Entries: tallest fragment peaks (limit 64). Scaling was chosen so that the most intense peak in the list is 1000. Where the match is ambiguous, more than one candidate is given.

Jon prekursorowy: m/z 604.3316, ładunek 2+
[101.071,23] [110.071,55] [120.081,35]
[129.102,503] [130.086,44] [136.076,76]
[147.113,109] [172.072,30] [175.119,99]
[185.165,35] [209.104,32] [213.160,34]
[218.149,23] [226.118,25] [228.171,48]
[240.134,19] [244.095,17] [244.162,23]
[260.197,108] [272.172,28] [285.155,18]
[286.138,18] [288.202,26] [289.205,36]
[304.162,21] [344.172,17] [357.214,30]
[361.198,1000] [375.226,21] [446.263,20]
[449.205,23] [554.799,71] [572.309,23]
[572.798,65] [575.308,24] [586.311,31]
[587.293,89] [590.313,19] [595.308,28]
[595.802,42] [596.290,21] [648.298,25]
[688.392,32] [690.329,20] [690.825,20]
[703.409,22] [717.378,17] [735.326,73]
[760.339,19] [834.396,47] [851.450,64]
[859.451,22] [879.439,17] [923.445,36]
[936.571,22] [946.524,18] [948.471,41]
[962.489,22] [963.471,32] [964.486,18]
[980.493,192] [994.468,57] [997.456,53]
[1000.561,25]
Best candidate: VKEYLEADIK
Match confidence: leaning
Not ruled out: VKEYLEADLK [doubtful]
These differ only by I and L, which have the same mass.
Measured neutral mass: 1206.649 Da
Interpreted peaks (best match):
147.11  y1
260.20  y2
375.23  y3
446.26  y4
575.31  y5
688.39  y6
851.45  y7
980.49  y8
554.80  y9^2
228.17  b2
357.21  b3
948.47  b8
129.10  y1-H2O
130.09  y1-NH3
962.49  y8-H2O
963.47  y8-NH3
136.08  immonium Y

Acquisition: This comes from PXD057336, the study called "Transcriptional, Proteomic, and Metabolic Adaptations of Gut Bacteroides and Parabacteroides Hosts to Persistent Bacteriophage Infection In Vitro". Protein digestion was performed with trypsin. Acquisition: HCD on Orbitrap Exploris 480.